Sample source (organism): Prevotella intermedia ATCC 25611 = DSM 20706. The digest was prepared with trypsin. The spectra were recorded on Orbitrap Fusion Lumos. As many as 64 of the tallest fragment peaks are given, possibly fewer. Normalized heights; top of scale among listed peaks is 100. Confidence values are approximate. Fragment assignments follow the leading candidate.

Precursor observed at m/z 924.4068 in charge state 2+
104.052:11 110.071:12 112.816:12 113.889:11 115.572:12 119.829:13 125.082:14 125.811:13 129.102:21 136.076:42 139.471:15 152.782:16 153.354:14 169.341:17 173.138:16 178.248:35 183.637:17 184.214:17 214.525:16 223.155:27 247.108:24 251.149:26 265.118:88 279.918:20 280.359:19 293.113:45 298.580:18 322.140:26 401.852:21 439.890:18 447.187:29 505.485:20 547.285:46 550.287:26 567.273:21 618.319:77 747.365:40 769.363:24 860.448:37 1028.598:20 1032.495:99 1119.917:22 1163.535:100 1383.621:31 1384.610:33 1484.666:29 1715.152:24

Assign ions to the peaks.
547.285 -> y(6); 618.319 -> y(7) +A; 747.365 -> y(8) +E; 860.448 -> y(9) +L; 1032.495 -> y(11) +GD; 1163.535 -> y(12) +M; 1383.621 -> y(14) +GY; 1484.666 -> y(15) +T; 293.113 -> b(2) +EY; 129.102 -> y(1)-H2O; 447.187 -> b(4)-H2O; 265.118 -> a(2); 322.140 -> int(TGY); 104.052 -> Imm-M; 136.076 -> Imm-Y

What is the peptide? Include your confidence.
EYATGYMGDLEAGGGTQK 0.99

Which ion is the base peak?
m/z: 1163.535 | Ion: y(12) | Description: the last 12 residues (MGDLEAGGGTQK), charge 1+

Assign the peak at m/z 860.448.
The annotation at m/z 860.448 is y(9), which stands for the last 9 residues (LEAGGGTQK), charge 1+.